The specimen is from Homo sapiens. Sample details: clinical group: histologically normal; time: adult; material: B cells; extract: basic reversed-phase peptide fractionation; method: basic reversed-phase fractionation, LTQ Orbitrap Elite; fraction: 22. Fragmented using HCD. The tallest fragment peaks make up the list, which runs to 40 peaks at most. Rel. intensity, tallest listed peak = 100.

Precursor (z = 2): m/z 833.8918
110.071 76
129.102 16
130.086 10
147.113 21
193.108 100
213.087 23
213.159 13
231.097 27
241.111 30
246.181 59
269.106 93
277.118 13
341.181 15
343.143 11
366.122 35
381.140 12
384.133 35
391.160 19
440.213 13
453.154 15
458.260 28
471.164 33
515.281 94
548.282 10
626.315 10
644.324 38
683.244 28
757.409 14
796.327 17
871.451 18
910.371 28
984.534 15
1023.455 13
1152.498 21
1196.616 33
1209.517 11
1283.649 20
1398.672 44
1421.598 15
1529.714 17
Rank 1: HMDSPDINIEGPDVK
Assignment confidence: 99%
Also possible: n/a
Molecular formula: C70H111N19O26S; Calculated monoisotopic mass: 1665.7668 Da; Mass error: +1.3 ppm; Bonds covered: 12 of 14; Protein: Neuroblast differentiation-associated protein AHNAK (AHNAK, Q09666); Location: 4957-4971; Species: Homo sapiens; Neutral mass: 1665.769 Da; Stretches of unproven order: P5-D6, P12-D13
Annotation: imm(H) = 110.071, y1-H2O = 129.102, y1-NH3 = 130.086, y1 = 147.113, internal PD = 213.087, a2 = 241.111, y2 = 246.181, b2 = 269.106, b3-H2O = 366.122, b3 = 384.133, internal PDIN = 440.213, b4-H2O = 453.154, y4 = 458.260, b4 = 471.164, y5 = 515.281, y6-H2O = 626.315, y6 = 644.324, b6 = 683.244, y7 = 757.409, b7 = 796.327, y8 = 871.451, b8 = 910.371, y9 = 984.534, b9 = 1023.455, b10 = 1152.498, y11 = 1196.616, b11 = 1209.517, y12 = 1283.649, y13 = 1398.672, b13 = 1421.598, y14 = 1529.714